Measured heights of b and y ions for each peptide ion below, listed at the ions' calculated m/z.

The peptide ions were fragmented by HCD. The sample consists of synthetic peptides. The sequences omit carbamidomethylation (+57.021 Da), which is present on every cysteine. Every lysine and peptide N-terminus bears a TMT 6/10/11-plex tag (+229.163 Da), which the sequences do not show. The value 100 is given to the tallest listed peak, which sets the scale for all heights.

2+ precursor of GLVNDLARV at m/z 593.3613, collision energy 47
118.086 : 2.0% = y1; 274.187 : 9.0% = y2
287.192 : 42.0% = b1; 345.224 : 9.0% = y3
400.276 : 72.0% = b2; 458.309 : 48.0% = y4
499.344 : 47.0% = b3; 534.822 : 2.0% = b8^2+
573.336 : 3.0% = y5; 613.387 : 25.0% = b4
687.378 : 10.0% = y6; 728.414 : 100.0% = b5
786.447 : 3.0% = y7; 841.498 : 7.0% = b6
899.531 : 1.0% = y8

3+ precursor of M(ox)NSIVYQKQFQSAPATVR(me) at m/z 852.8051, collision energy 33
189.135 : 100.0% = y1; 288.203 : 8.0% = y2
358.208 : 5.0% = y7^2+; 377.206 : 20.0% = b1
389.251 : 4.0% = y3; 460.288 : 6.0% = y4
491.249 : 6.0% = b2; 557.341 : 42.0% = y5
578.281 : 13.0% = b3; 628.378 : 21.0% = y6
691.365 : 17.0% = b4; 715.410 : 39.0% = y7
719.910 : 34.0% = b8^2+; 738.430 : 34.0% = y11^2+
783.939 : 32.0% = b9^2+; 790.433 : 21.0% = b5
802.460 : 33.0% = y12^2+; 843.468 : 52.0% = y8
857.474 : 24.0% = b10^2+; 883.991 : 45.0% = y13^2+
921.503 : 18.0% = b11^2+; 933.525 : 53.0% = y14^2+
953.496 : 8.0% = b6; 965.019 : 14.0% = b12^2+
990.067 : 14.0% = y15^2+; 990.537 : 50.0% = y9
1000.537 : 41.0% = b13^2+; 1033.583 : 16.0% = y16^2+
1081.555 : 8.0% = b7; 1084.582 : 7.0% = b15^2+
1090.605 : 41.0% = y17^2+; 1118.595 : 31.0% = y10
1135.106 : 14.0% = b16^2+; 1475.853 : 4.0% = y11

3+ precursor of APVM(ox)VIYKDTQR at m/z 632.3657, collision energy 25
175.119 : 20.0% = y1; 301.207 : 60.0% = b1
404.225 : 100.0% = y3; 746.436 : 100.0% = b9^2+
797.945 : 40.0% = y11^2+; 860.989 : 20.0% = b11^2+

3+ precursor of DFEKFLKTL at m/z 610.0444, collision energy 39
132.102 : 5.0% = y1; 233.150 : 5.0% = y2
345.197 : 100.0% = b1; 489.787 : 30.0% = b4^2+
492.266 : 21.0% = b2; 563.321 : 43.0% = b5^2+
590.407 : 54.0% = y3; 604.413 : 34.0% = y6^2+
619.863 : 37.0% = b6^2+; 621.308 : 39.0% = b3
668.934 : 9.0% = y7^2+; 703.492 : 24.0% = y4
742.468 : 53.0% = y8^2+; 850.560 : 22.0% = y5
978.566 : 6.0% = b4; 1125.635 : 6.0% = b5
1238.719 : 7.0% = b6

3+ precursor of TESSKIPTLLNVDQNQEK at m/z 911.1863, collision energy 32
376.276 : 42.8% = y1; 460.260 : 14.3% = b2
496.295 : 28.6% = b5^2+; 505.318 : 28.6% = y2
552.837 : 100.0% = b6^2+; 633.377 : 14.3% = y3
651.887 : 57.1% = b8^2+; 708.429 : 71.4% = b9^2+
747.420 : 28.6% = y4; 764.971 : 71.4% = b10^2+
821.993 : 100.0% = b11^2+; 871.527 : 42.8% = b12^2+
875.478 : 42.8% = y5; 929.040 : 85.7% = b13^2+
990.505 : 57.1% = y6; 993.070 : 14.3% = b14^2+
1104.667 : 28.6% = b6; 1203.617 : 28.6% = y8
1316.701 : 14.3% = y9

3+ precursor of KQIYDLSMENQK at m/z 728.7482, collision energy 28
358.247 : 5.4% = b2^2+; 376.276 : 28.3% = y1
414.789 : 12.0% = b3^2+; 496.321 : 12.0% = b4^2+
504.334 : 7.6% = y2; 553.834 : 100.0% = b5^2+
610.376 : 22.8% = b6^2+; 618.377 : 23.9% = y3
653.892 : 40.2% = b7^2+; 719.412 : 30.4% = b8^2+
747.420 : 18.5% = y4; 783.934 : 20.7% = b9^2+
840.955 : 7.6% = b10^2+; 878.460 : 12.0% = y5
904.984 : 5.4% = b11^2+; 965.492 : 13.0% = y6
1078.576 : 12.0% = y7

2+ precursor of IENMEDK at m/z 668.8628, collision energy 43
343.254 : 46.0% = b1; 376.276 : 100.0% = y1
472.297 : 45.0% = b2; 491.303 : 25.0% = y2
586.340 : 39.0% = b3; 620.345 : 16.0% = y3
717.380 : 15.0% = b4; 751.386 : 9.0% = y4
846.423 : 13.0% = b5; 865.429 : 12.0% = y5
961.450 : 22.0% = b6; 994.471 : 13.0% = y6

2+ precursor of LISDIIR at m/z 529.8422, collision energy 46
175.119 : 100.0% = y1; 288.203 : 11.0% = y2
343.254 : 2.0% = b1; 401.287 : 6.0% = y3
543.370 : 11.0% = b3; 658.397 : 87.0% = b4
771.481 : 5.0% = b5

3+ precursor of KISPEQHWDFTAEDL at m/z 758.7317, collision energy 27
132.102 : 27.3% = y1; 247.129 : 36.4% = y2
394.276 : 18.2% = b3^2+; 507.323 : 27.3% = b5^2+
571.353 : 45.4% = b6^2+; 639.882 : 100.0% = b7^2+
732.922 : 27.3% = b8^2+; 790.435 : 90.9% = b9^2+
863.969 : 36.4% = b10^2+; 914.493 : 18.2% = b11^2+
950.012 : 18.2% = b12^2+; 1014.533 : 18.2% = b13^2+
1072.047 : 18.2% = b14^2+

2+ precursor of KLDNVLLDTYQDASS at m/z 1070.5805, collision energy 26
193.082 : 2.0% = y2; 507.205 : 8.0% = y5
587.428 : 5.0% = b1; 627.913 : 20.0% = b7^2+
670.268 : 4.0% = y6; 685.426 : 58.0% = b8^2+
700.512 : 3.0% = b2; 735.950 : 29.0% = b9^2+
771.316 : 3.0% = y7; 815.539 : 23.0% = b3
817.482 : 19.0% = b10^2+; 881.511 : 37.0% = b11^2+
886.342 : 1.0% = y8; 929.582 : 3.0% = b4
939.025 : 100.0% = b12^2+; 974.543 : 58.0% = b13^2+
999.427 : 2.0% = y9; 1018.059 : 34.0% = b14^2+
1028.651 : 11.0% = b5; 1112.511 : 2.0% = y10
1141.734 : 13.0% = b6; 1254.819 : 14.0% = b7
1325.622 : 2.0% = y12; 1369.846 : 11.0% = b8
1470.893 : 4.0% = b9; 1633.957 : 3.0% = b10

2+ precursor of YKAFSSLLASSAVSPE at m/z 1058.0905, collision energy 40
148.060 : 4.5% = y1; 245.113 : 100.0% = y2
332.145 : 16.9% = y3; 393.234 : 5.6% = b1
684.918 : 84.3% = b8^2+; 720.437 : 46.1% = b9^2+
750.491 : 13.5% = b2; 763.953 : 13.5% = b10^2+
807.469 : 2.2% = b11^2+; 821.529 : 9.0% = b3
968.597 : 5.6% = b4; 1055.629 : 4.5% = b5
1142.661 : 9.0% = b6; 1255.745 : 7.9% = b7
1368.829 : 4.5% = b8; 1439.866 : 2.2% = b9